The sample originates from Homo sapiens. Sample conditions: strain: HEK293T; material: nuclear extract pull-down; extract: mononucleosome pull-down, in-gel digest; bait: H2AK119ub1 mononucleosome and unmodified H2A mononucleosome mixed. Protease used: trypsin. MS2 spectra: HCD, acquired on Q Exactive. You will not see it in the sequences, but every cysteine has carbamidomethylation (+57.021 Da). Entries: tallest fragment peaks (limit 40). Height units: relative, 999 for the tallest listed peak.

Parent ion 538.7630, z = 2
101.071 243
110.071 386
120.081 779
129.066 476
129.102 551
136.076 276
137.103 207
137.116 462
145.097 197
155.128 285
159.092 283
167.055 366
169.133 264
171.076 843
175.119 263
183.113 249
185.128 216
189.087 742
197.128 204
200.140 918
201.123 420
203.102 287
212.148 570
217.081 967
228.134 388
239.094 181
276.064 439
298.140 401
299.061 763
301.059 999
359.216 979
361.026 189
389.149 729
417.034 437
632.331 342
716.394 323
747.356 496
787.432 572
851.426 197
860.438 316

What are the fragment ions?
y1 +K[Label:13C(6)15N(2)] 155.128 | y2 +G 212.148 | y3 +F 359.216 | y5 +CI 632.331 | y6 +D 747.356 | y7 +L 860.438 | b2 +TD 217.081 | y1-H2O 137.116 | a2 189.087 | internal LDC 389.149 | immonium F 120.081

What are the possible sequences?
1) TDLDCIFGK[Label:13C(6)15N(2)] (prob. 99%)

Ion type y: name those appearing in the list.
y1, y2, y3, y5, y6 and y7.

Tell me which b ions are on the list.
b2.

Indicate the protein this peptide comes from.
PIN2/TERF1-interacting telomerase inhibitor 1 (PINX1, Q96BK5), residues 141 to 149.